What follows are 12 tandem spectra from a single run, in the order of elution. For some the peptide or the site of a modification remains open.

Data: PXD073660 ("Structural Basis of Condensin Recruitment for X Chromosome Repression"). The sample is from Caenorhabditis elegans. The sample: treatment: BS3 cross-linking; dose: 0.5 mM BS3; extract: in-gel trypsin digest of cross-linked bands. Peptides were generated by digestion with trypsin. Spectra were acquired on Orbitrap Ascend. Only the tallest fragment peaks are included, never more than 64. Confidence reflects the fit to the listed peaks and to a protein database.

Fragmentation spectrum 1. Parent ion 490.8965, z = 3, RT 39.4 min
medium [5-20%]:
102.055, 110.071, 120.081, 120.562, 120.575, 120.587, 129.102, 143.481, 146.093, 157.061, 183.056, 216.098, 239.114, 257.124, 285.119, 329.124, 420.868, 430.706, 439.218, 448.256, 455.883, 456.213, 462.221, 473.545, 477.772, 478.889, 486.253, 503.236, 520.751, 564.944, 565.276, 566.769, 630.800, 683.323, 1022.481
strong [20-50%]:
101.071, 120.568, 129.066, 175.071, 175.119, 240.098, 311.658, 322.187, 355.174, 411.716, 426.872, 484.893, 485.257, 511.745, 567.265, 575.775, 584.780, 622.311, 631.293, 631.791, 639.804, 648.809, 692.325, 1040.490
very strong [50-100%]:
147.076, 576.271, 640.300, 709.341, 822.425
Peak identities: {"Imm-Q": 101.071, "Imm-H": 110.071, "Imm-F": 120.081, "a2": 147.076, "b2-H2O": 157.061, "b2": 175.071, "y1": 175.119, "int SQ": 216.098, "int QQ": 257.124, "b3-H2O": 285.119, "y4(2+)": 311.658, "y2": 322.187, "y5(2+)": 355.174, "y6(2+)": 411.716, "prec-H2O(3+)": 484.893, "y7-H2O(2+)": 511.745, "y7(2+)": 520.751, "y8-H2O(2+)": 575.775, "y8-NH3(2+)": 576.271, "y8(2+)": 584.780, "y4": 622.311, "y9-H2O(2+)": 639.804, "y9-NH3(2+)": 640.300, "y9(2+)": 648.809, "y10-H2O(2+)": 683.323, "y10(2+)": 692.325, "y5": 709.341, "y6": 822.425, "y7-H2O": 1022.481, "y7": 1040.490}
Top hit: SSQQW(diox)ISHYFR - 90%
Precursor error: -0.8 ppm
Protein match: Condensin complex subunit 1 (dpy-28, Q9U2M1)
Species: Caenorhabditis elegans
Measured neutral mass: 1469.668 Da

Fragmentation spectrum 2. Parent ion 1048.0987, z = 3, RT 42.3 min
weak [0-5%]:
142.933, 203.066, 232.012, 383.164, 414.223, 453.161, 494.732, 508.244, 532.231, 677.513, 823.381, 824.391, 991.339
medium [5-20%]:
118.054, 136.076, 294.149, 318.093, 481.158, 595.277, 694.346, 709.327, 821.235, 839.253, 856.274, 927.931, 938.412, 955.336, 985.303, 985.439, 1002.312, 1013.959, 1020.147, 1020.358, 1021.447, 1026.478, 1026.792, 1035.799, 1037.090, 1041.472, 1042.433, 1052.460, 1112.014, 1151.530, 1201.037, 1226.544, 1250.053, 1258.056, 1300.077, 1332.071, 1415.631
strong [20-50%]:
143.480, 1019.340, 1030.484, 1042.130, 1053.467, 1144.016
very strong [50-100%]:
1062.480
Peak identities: {"Imm-Y": 136.076, "b2": 203.066, "b3": 318.093, "a4": 453.161, "b4": 481.158, "b7-NH3": 839.253, "b7": 856.274, "y16(2+)": 927.931, "y17(2+)": 985.439, "b8-NH3": 1002.312, "y18(2+)": 1013.959, "b8": 1019.340, "prec-NH3(3+)": 1042.433, "y19-H2O(2+)": 1053.467, "y19(2+)": 1062.480, "y20(2+)": 1144.016, "y21(2+)": 1201.037, "y22(2+)": 1258.056, "y12": 1415.631}
Top hit: SDDYM(ox)NNYPGDRPADFTVNDEVSDVM(diox)K - 35%
Measured neutral mass: 3141.274 Da

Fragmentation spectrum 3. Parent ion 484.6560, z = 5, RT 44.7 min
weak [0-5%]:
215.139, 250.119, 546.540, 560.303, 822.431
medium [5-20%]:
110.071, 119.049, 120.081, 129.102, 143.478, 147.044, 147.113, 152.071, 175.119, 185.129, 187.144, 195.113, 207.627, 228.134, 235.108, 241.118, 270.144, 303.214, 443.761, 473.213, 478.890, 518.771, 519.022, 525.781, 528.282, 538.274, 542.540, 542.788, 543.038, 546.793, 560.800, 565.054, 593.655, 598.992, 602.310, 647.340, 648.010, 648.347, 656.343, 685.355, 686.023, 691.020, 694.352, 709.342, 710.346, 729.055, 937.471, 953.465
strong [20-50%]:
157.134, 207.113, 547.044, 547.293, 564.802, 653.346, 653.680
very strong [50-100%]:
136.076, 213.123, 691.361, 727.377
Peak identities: {"Imm-H": 110.071, "Imm-F": 120.081, "Imm-Y": 136.076, "y1": 175.119, "a2": 207.113, "y3-H2O(2+)": 207.627, "b2": 235.108, "y2": 303.214, "y8(2+)": 525.781, "y14(3+)": 598.992, "y9(2+)": 602.310, "y15(3+)": 653.346, "y15(3+) 13C": 653.680, "b11(2+)": 685.355, "y16(3+)": 691.361, "y5": 694.352, "y17(3+)": 729.055, "y7": 937.471}
Top hit: YALNYQRPPLH(ox)IDKFDEKR - 65%
Measured neutral mass: 2418.244 Da

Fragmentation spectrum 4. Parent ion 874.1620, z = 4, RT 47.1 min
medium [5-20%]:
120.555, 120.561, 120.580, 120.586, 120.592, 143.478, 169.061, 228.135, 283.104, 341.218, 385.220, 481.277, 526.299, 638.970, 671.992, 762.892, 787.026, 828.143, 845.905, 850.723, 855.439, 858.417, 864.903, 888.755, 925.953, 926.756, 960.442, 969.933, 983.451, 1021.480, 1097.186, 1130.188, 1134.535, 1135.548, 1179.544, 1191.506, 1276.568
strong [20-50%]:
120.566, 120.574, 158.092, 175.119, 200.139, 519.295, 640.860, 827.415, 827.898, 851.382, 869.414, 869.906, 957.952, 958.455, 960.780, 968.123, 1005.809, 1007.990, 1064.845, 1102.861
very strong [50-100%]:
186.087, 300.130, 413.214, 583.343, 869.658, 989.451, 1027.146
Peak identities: {"a2": 158.092, "b2-NH3": 169.061, "y1": 175.119, "b2": 186.087, "int NL-CO": 200.139, "int NL": 228.135, "b3-NH3": 283.104, "b3": 300.130, "int NLI": 341.218, "y7-NH3(2+)": 385.220, "b4": 413.214, "y10(2+)": 519.295, "b5": 526.299, "y11(2+)": 583.343, "y17(3+)": 638.970, "y12(2+)": 640.860, "y18(3+)": 671.992, "y14(2+)": 762.892, "y15(2+)": 827.415, "y23(3+)": 851.382, "prec-H2O(4+)": 869.658, "prec-NH3(4+)": 869.906, "y17-CH4SO(2+)": 925.953, "y17(2+)": 957.952, "y17(2+) 13C": 958.455, "y21(2+)": 1191.506, "y23(2+)": 1276.568}
Top hit: NANLISTDIAVDNDVNM(ox)EEDDKPGPSRPATVR, carrying an aluminium ion in place of three protons (+23.958 Da) at an undetermined site - 40%
Measured neutral mass: 3492.619 Da

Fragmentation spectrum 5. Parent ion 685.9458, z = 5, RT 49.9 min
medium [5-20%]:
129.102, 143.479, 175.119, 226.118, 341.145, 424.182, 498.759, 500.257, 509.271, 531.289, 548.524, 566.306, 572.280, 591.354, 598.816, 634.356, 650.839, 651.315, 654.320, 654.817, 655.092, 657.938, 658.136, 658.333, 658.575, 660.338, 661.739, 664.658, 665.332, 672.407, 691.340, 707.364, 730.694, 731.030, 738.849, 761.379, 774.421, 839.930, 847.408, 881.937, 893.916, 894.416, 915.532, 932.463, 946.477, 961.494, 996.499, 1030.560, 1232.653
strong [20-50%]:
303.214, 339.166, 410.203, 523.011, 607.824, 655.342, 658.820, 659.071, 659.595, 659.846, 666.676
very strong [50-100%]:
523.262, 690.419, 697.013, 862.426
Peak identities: -
Top hit: no reliable match
Measured neutral mass: 3424.693 Da

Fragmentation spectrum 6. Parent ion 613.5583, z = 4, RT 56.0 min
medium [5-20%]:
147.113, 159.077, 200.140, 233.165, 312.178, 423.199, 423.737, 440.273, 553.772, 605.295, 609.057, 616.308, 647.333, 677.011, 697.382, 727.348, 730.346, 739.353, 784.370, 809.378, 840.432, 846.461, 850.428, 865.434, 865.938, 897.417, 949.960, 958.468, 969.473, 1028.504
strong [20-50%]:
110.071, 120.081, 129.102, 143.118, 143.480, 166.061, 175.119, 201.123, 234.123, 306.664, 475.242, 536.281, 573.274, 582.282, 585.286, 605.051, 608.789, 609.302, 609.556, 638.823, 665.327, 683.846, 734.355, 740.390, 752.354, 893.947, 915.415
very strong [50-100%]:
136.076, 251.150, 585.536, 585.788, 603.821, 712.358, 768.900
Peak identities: -
Top hit: none found
Measured neutral mass: 2450.204 Da

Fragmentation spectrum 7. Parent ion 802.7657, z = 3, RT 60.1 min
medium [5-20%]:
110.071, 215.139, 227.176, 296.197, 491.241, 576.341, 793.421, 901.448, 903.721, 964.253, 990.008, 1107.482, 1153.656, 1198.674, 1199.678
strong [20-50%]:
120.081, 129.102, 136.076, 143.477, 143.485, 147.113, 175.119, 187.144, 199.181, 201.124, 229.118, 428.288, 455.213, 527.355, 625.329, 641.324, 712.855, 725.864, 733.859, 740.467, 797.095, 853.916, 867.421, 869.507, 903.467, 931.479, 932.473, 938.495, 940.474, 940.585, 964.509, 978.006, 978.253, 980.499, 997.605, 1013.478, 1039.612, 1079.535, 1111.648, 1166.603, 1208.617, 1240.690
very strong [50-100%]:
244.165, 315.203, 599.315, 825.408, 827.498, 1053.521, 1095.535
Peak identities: -
Top hit: no peptide assigned
Measured neutral mass: 2405.275 Da

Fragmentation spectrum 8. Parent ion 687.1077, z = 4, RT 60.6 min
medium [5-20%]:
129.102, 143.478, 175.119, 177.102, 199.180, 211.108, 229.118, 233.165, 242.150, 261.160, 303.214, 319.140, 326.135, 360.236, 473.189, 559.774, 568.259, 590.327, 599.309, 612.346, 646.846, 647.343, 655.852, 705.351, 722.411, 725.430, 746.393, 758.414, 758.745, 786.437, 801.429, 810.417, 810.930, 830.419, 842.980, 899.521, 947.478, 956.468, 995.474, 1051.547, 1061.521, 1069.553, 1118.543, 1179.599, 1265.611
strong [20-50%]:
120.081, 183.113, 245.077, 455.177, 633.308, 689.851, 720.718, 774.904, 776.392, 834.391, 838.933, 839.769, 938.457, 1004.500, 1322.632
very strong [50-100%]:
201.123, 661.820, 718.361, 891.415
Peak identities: {"Imm-F": 120.081, "y1": 175.119, "a2": 201.123, "b2-H2O": 211.108, "b2": 229.118, "int QL": 242.150, "int DE": 245.077, "int GFN": 319.140, "b3-H2O": 326.135, "y2": 360.236, "b4-H2O": 455.177, "b4": 473.189, "y9(2+)": 559.774, "b5-H2O": 568.259, "y4": 590.327, "b10(2+)": 599.309, "y10(2+)": 633.308, "b11-H2O(2+)": 646.846, "b11-NH3(2+)": 647.343, "b11(2+)": 655.852, "y11(2+)": 661.820, "y5": 705.351, "y12(2+)": 718.361, "y18(3+)": 720.718, "y19(3+)": 758.414, "y19(3+) 13C": 758.745, "y13(2+)": 774.904, "y6": 776.392, "y20(3+)": 801.429, "y14-NH3(2+)": 830.419, "y14(2+)": 838.933, "y21(3+)": 839.769, "y7": 891.415, "b8-H2O": 938.457, "b8": 956.468, "y8": 1004.500, "b9-H2O": 1051.547, "b9": 1069.553, "y9": 1118.543, "b10-H2O": 1179.599, "y10": 1265.611, "y11": 1322.632}
Top hit: EVDEINKQLQLLGFNIDADTEK(cam)R - 55%; or EVDEINKQLQLLGFNIDADTE(cam)KR - 20%
The doubt is over which residue is modified.
Measured neutral mass: 2744.402 Da

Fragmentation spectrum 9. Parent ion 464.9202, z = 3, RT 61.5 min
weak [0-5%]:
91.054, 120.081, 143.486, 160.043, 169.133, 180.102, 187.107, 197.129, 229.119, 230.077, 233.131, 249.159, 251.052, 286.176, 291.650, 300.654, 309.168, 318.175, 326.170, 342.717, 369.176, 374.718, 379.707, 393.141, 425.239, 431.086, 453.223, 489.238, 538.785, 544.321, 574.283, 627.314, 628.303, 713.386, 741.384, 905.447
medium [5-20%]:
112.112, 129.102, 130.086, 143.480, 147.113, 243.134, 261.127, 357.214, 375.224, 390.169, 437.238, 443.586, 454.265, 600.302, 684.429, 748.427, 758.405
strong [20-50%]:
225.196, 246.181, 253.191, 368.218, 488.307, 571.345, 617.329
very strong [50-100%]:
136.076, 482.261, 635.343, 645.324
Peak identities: {"a1": 112.112, "y1-H2O": 129.102, "y1-NH3": 130.086, "Imm-Y": 136.076, "y1": 147.113, "a2": 225.196, "int LD": 229.119, "int DN": 230.077, "int LM(ox)-CO": 233.131, "int LE": 243.134, "y2": 246.181, "b2": 253.191, "int LM(ox)": 261.127, "y5-CH4SO(2+)": 286.176, "y5-H2O(2+)": 309.168, "y5(2+)": 318.175, "y6-CH4SO(2+)": 342.717, "y3-H2O": 357.214, "b3": 368.218, "y6(2+)": 374.718, "y3": 375.224, "int M(ox)LE": 390.169, "int DNY": 393.141, "prec-CH4SO(3+)": 443.586, "a4": 454.265, "b4": 482.261, "y4": 488.307, "int M(ox)LEV": 489.238, "y5-CH4SO": 571.345, "y5-H2O": 617.329, "b5-NH3": 628.303, "y5": 635.343, "b5": 645.324, "y6-CH4SO": 684.429, "b6-NH3": 741.384, "y6": 748.427, "b6": 758.405, "b7": 905.447}
Top hit: (+26)-ILDNYLM(ox)LEVK - 90%
Precursor error: +1.2 ppm
Protein match: Condensin complex subunit dpy-26 (dpy-26, G5EGE9)
Species: Caenorhabditis elegans
Measured neutral mass: 1391.739 Da

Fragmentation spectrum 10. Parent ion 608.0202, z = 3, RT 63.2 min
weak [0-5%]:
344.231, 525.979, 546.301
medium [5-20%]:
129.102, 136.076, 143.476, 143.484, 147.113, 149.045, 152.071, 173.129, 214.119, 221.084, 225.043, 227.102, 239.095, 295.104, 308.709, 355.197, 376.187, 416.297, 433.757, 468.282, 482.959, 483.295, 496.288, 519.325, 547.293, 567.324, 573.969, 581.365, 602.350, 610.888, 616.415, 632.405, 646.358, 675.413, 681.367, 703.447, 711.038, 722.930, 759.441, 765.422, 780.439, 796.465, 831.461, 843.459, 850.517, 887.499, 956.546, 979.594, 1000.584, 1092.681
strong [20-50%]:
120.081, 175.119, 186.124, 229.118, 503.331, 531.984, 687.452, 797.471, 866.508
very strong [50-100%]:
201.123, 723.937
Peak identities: -
Top hit: unknown
Measured neutral mass: 1821.039 Da

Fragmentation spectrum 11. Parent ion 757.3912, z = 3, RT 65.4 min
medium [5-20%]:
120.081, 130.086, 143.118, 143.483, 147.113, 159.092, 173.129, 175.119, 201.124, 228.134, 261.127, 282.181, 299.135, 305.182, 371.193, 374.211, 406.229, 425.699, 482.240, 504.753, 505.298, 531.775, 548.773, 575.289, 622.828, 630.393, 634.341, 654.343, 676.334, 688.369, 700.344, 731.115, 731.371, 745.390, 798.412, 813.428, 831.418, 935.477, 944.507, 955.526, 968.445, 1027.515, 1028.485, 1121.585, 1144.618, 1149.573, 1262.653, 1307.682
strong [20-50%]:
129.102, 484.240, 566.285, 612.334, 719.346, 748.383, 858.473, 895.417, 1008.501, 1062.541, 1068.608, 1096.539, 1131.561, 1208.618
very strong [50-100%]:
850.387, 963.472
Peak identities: {"a2": 129.102, "y1-NH3": 130.086, "y1": 147.113, "y2-NH3": 201.124, "int LM(ox)": 261.127, "y3": 305.182, "int LLM(ox)": 374.211, "y4": 406.229, "b7(2+)": 425.699, "b8(2+)": 482.240, "y9(2+)": 504.753, "y5": 505.298, "b9(2+)": 531.775, "b10-H2O(2+)": 566.285, "b10(2+)": 575.289, "b11-H2O(2+)": 622.828, "y6": 634.341, "y12(2+)": 654.343, "b12(2+)": 688.369, "b6": 719.346, "y7": 748.383, "y8-CH4SO": 831.418, "b7": 850.387, "y8": 895.417, "a8": 935.477, "y9-CH4SO": 944.507, "b8": 963.472, "y9": 1008.501, "b9": 1062.541, "y10": 1121.585, "b10-H2O": 1131.561, "y11-CH4SO": 1144.618, "b10": 1149.573, "y11": 1208.618, "b11": 1262.653, "y12": 1307.682}
Top hit: GVRD(cam)YAMIVSLLM(ox)NEVTSAK - 60%; or (cam)-GVRDYAMIVSLLM(ox)NEVTSAK - 10%
The doubt is over which residue is modified.
Measured neutral mass: 2269.152 Da

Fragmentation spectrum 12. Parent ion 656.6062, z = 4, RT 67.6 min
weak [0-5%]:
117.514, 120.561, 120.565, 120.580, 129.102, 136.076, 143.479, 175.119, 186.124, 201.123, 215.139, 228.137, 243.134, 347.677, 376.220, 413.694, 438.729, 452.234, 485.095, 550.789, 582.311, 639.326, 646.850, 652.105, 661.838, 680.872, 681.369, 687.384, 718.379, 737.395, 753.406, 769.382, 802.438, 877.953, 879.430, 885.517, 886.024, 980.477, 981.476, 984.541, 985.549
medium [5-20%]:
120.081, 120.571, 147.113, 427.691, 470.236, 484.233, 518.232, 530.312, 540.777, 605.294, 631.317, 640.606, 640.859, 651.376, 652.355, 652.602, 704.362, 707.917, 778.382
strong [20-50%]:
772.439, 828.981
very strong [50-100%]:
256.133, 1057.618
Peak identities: {"y1-H2O": 129.102, "y1": 147.113, "b5(2+)": 347.677, "y4": 376.220, "b6(2+)": 427.691, "b7(2+)": 484.233, "y10(2+)": 530.312, "b8(2+)": 540.777, "b9(2+)": 605.294, "prec-CH4SO(4+)": 640.606, "prec-CH4SO(4+) 13C": 640.859, "y12(2+)": 651.376, "prec-H2O(4+)": 652.105, "prec-NH3(4+)": 652.355, "prec-NH3(4+) 13C": 652.602, "b10(2+)": 661.838, "y13(2+)": 707.917, "b11(2+)": 718.379, "y14(2+)": 772.439, "y15(2+)": 828.981, "y16(2+)": 885.517, "y16(2+) 13C": 886.024}
Top hit: (+26)-HRM(ox)INC(cam)LLELLELRVDTVAGTK - 30%
Measured neutral mass: 2622.396 Da